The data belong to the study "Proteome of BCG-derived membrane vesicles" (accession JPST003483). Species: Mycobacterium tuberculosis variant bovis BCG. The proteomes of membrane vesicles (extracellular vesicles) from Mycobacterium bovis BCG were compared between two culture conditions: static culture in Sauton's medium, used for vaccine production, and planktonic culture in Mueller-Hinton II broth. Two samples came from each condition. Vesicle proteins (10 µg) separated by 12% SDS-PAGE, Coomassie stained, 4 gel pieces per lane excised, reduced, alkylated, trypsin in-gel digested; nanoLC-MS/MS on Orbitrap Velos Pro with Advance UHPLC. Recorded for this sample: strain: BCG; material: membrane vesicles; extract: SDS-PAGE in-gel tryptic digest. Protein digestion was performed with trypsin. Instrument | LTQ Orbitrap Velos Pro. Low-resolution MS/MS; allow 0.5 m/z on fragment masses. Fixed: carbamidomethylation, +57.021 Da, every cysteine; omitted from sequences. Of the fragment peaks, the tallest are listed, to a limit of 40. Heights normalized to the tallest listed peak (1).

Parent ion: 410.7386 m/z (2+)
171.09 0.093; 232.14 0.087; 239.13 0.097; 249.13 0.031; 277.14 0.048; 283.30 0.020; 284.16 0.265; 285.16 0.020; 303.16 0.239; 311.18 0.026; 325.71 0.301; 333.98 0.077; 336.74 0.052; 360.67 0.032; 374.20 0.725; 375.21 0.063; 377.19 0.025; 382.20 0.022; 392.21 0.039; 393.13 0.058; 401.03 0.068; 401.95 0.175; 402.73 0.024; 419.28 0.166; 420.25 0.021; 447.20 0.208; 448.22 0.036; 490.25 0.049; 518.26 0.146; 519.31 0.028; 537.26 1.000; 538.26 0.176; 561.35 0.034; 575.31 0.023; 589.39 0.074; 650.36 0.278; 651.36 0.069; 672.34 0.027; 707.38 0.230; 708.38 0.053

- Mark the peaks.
  b2 = 171.09, y2 = 232.14, b3 = 284.16, y3 = 303.16, y6++ = 325.71, y4 = 374.20, y4 isotope = 375.21, precursor-H2O++ = 401.95, a4 = 419.28, b4 = 447.20, b4 isotope = 448.22, a5 = 490.25, b5 = 518.26, b5 isotope = 519.31, y5 = 537.26, y5 isotope = 538.26, a6 = 561.35, b6 = 589.39, y6 = 650.36, y6 isotope = 651.36, y7 = 707.38, y7 isotope = 708.38

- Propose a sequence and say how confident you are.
  LGLYAAGR
Confidence: 99%